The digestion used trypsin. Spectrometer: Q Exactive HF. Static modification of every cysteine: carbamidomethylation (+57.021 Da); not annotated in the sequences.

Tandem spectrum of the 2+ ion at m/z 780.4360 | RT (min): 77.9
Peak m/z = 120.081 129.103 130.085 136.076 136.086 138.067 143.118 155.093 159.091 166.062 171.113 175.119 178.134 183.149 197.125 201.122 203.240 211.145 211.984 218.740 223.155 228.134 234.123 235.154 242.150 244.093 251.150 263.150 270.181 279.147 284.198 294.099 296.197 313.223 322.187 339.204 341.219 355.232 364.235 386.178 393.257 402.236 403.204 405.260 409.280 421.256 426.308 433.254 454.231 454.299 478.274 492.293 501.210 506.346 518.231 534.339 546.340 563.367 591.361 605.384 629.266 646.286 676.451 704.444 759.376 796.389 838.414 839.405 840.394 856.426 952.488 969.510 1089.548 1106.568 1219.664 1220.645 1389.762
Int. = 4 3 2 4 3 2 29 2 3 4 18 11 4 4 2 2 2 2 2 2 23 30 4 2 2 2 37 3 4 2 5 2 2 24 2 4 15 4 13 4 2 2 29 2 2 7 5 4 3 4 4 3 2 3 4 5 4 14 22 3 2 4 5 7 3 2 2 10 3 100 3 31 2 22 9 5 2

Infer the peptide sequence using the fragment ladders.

Precursor: m/z 780.4360; charge: 2+; neutral mass: 1558.857 Da.

y-ion series, C-terminus onward, starting at 19.018 (water plus a proton):
y1 175.119: +156.101 = R
y3 403.204: +228.085 = a gap that may be M + P, or N + N (this step gives no order)
y4 518.231: +115.027 = D
y5 646.286: +128.055 = Q
y6 759.376: +113.090 = L/I
y7 856.426: +97.050 = P
y8 969.510: +113.084 = L/I
y9 1106.568: +137.058 = H
y10 1219.664: +113.096 = L/I
y12 1389.762: +170.098 = a gap that may be A + V, or G + L/I (this step gives no order)
Remaining mass between the last y ion and MH+: 170.10 = a gap that may be A + V, or G + L/I (this step gives no order)

Here is the b series, read from the N-terminus and starting from a proton (1.007):
b2 171.113: +170.106 = a gap that may be A + V, or G + L/I (this step gives no order)
b3 228.134: +57.021 = G
b4 341.219: +113.085 = L/I
b5 454.299: +113.080 = L/I
b6 591.361: +137.062 = H
b7 704.444: +113.083 = L/I

Result: [170.106 Da]GLLHLPLQD[228.085 Da]R, incomplete where a mass is shown. Leu and Ile weigh the same, so both are written L.

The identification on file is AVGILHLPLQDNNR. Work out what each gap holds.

170.106 = AV (calculated 170.106)
228.085 = NN (calculated 228.086)
Its calculated mass is 1558.858 Da, and the precursor gives 1558.857.

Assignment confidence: secure
Peak labels: a2 143.118 | b2 171.113 | y1 175.119 | internal LP-CO 183.149 | internal LP 211.145 | internal LH-CO 223.155 | b3 228.134 | internal LQ 242.150 | internal QD 244.093 | internal LH 251.150 | internal VGI 270.181 | internal GIL 284.198 | a4 313.223 | internal PLQ 339.204 | b4 341.219 | internal ILH 364.235 | y3-NH3 386.178 | y3 403.204 | internal GILH 421.256 | a5 426.308 | internal PLQD 454.231 | b5 454.299 | y4-NH3 501.210 | y4 518.231 | a6 563.367 | b6 591.361 | y5-NH3 629.266 | y5 646.286 | a7 676.451 | b7 704.444 | y6 759.376 | y7-H2O 838.414 | y7-NH3 839.405 | y7 856.426 | y8-NH3 952.488 | y8 969.510 | y9-NH3 1089.548 | y9 1106.568 | y10 1219.664 | y12 1389.762